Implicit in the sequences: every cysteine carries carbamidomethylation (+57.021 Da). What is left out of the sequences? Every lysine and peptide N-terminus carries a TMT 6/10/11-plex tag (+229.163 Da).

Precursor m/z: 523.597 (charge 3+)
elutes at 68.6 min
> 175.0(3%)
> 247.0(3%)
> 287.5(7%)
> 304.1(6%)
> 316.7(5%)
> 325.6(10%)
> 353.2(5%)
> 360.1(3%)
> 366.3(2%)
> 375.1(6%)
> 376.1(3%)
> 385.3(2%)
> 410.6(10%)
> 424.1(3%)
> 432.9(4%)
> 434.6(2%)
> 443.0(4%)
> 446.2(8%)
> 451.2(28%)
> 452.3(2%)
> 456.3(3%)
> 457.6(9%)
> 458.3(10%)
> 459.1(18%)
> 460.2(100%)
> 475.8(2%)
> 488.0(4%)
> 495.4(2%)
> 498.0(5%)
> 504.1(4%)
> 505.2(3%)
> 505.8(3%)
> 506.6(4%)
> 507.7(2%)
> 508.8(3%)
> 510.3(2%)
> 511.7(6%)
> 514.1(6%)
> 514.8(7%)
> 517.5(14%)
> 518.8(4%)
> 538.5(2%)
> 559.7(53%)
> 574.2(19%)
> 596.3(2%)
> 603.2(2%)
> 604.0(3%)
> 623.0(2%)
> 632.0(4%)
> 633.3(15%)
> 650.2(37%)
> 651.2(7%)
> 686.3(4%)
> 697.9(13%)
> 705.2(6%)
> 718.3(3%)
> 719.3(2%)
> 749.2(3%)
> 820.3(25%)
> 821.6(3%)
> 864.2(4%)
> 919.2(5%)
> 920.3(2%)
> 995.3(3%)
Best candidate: CLAMDVQAFER [0.99]
Bond coverage: 7 of 10
Measured neutral mass: 1567.769 Da
Peak annotations:
> 175.0(3%) "y1"
> 247.0(3%) "?"
> 287.5(7%) "?"
> 304.1(6%) "y2"
> 316.7(5%) "?"
> 325.6(10%) "y5^2+"
> 353.2(5%) "?"
> 360.1(3%) "?"
> 366.3(2%) "?"
> 375.1(6%) "y6^2+"
> 376.1(3%) "?"
> 385.3(2%) "?"
> 410.6(10%) "b5^2+"
> 424.1(3%) "?"
> 432.9(4%) "?"
> 434.6(2%) "?"
> 443.0(4%) "?"
> 446.2(8%) "?"
> 451.2(28%) "y3"
> 452.3(2%) "y3 isotope"
> 456.3(3%) "?"
> 457.6(9%) "?"
> 458.3(10%) "?"
> 459.1(18%) "?"
> 460.2(100%) "b6^2+"
> 475.8(2%) "?"
> 488.0(4%) "?"
> 495.4(2%) "?"
> 498.0(5%) "?"
> 504.1(4%) "y4-H2O"
> 505.2(3%) "?"
> 505.8(3%) "?"
> 506.6(4%) "?"
> 507.7(2%) "?"
> 508.8(3%) "?"
> 510.3(2%) "?"
> 511.7(6%) "?"
> 514.1(6%) "?"
> 514.8(7%) "?"
> 517.5(14%) "p-H2O^3+"
> 518.8(4%) "?"
> 538.5(2%) "?"
> 559.7(53%) "b8^2+"
> 574.2(19%) "b3"
> 596.3(2%) "?"
> 603.2(2%) "?"
> 604.0(3%) "?"
> 623.0(2%) "?"
> 632.0(4%) "?"
> 633.3(15%) "b9^2+"
> 650.2(37%) "y5"
> 651.2(7%) "y5 isotope"
> 686.3(4%) "?"
> 697.9(13%) "b10^2+"
> 705.2(6%) "b4"
> 718.3(3%) "?"
> 719.3(2%) "?"
> 749.2(3%) "y6"
> 820.3(25%) "b5"
> 821.6(3%) "?"
> 864.2(4%) "y7"
> 919.2(5%) "b6"
> 920.3(2%) "b6 isotope"
> 995.3(3%) "y8"

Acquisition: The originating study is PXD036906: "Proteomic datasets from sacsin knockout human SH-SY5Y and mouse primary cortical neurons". The biological material was derived from Mus musculus. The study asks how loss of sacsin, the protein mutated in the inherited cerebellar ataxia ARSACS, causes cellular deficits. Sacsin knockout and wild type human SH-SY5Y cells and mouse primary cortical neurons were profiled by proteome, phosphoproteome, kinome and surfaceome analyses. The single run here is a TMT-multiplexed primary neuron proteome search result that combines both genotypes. The enzyme used for digestion was trypsin. Fragmentation method: CID. MS2 resolution: low (0.5 m/z tolerance).